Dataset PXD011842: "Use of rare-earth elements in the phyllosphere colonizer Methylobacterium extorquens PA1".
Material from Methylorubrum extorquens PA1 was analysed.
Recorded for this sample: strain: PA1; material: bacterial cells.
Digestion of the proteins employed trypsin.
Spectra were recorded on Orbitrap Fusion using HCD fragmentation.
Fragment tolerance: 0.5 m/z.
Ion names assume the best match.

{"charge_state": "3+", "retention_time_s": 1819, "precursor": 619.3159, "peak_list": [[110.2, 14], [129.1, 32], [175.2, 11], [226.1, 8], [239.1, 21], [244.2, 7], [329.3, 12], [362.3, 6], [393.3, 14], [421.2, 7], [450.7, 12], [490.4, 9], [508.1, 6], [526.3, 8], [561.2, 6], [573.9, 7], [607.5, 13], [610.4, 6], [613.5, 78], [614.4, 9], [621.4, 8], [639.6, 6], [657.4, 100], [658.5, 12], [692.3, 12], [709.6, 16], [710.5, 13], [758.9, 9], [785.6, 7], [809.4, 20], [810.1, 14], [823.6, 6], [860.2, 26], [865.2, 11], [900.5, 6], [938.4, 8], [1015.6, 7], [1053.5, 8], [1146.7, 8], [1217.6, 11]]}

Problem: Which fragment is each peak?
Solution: y1 +R 175.2, y6 657.4, y6++ 329.3, y7 +K 785.6, y7++ 393.3, y8 +D 900.5, y8++ 450.7, y9 +D 1015.6, y10 +M 1146.7, y11 +A 1217.6, y13++ +SI 709.6, y14++ +V 758.9, y15++ +T 809.4, y16++ +T 860.2, b2 +HT 239.1, b5 +TVS 526.3, b6-H2O 621.4, b8-H2O 823.6, b9-H2O 938.4, b10-H2O 1053.5, b13++ or b7-H2O 692.3, precursor-H2O+++ 613.5, H immonium 110.2, y6 13C 658.5

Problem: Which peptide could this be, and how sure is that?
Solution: HTTVSIAMDDKPSQAVR - 99%

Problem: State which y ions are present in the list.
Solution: y1, y6, y7, y8, y9, y10, y11, y13, y14, y15 and y16.

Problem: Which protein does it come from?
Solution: Phosphate acyltransferase (plsX, A0AAX3WL12), residues 64 to 80.

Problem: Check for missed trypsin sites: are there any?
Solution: Zero.

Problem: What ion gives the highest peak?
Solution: m/z 657.4: y6, the last 6 residues (PSQAVR), charge 1+.